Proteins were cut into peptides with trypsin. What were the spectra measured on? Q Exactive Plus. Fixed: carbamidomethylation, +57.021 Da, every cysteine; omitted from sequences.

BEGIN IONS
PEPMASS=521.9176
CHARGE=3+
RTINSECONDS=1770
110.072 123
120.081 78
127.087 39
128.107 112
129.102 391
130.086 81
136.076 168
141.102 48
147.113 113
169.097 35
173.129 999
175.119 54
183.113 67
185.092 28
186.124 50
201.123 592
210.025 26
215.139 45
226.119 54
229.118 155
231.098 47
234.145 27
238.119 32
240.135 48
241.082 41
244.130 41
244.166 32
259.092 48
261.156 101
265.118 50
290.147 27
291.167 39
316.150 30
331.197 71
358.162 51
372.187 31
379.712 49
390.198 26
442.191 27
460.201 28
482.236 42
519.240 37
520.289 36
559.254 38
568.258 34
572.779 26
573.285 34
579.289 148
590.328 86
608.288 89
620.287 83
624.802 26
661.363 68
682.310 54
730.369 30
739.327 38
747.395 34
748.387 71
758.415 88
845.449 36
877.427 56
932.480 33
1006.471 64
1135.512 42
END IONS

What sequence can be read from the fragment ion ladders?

Precursor m/z = 521.9176, charge = 3+, neutral mass = 1562.731 Da.

y series read C-terminus first; origin at water plus a proton (19.018):
y1 147.113: +128.095 = K
y2 261.156: +114.043 = N
y3 390.198: +129.042 = E
y4 519.240: +129.042 = E
y5 620.287: +101.047 = T
y6 748.387: +128.100 = K
y7 877.427: +129.040 = E
y8 1006.471: +129.044 = E
y9 1135.512: +129.041 = E
Remainder from the last y ion to MH+: 428.23 = residues not identified by this step

b series, read from the N-terminus, beginning at a proton (1.007):
b2 201.123: +200.116 = perhaps L/I + S, or T + V (order unknown)
b3 316.150: +115.027 = D

b 316.150 plus y 1135.512 differs from the neutral mass plus two protons by 113.08 = L/I

The steps fix <gap 200.116>DLEEEKTEENK, where a mass stands for residues that they leave open. Each L may be isoleucine.

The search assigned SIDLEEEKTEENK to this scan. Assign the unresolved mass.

SI weighs 200.116, for the gap of 200.116.
Total: 1562.731 Da calculated, 1562.731 Da from the precursor.

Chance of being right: 99%
Matched peaks: {"129.102": "y1-H2O", "130.086": "y1-NH3", "147.113": "y1", "173.129": "a2", "183.113": "b2-H2O", "201.123": "b2", "229.118": "internal ID", "231.098": "internal TE", "241.082": "internal EE-H2O", "244.130": "y2-NH3", "259.092": "internal EE", "261.156": "y2", "316.150": "b3", "358.162": "internal DLE", "372.187": "y3-H2O", "390.198": "y3", "519.240": "y4", "559.254": "y9-H2O 2+", "568.258": "y9 2+", "620.287": "y5", "624.802": "y10 2+", "682.310": "y11 2+", "730.369": "y6-H2O", "748.387": "y6", "877.427": "y7", "1006.471": "y8", "1135.512": "y9"}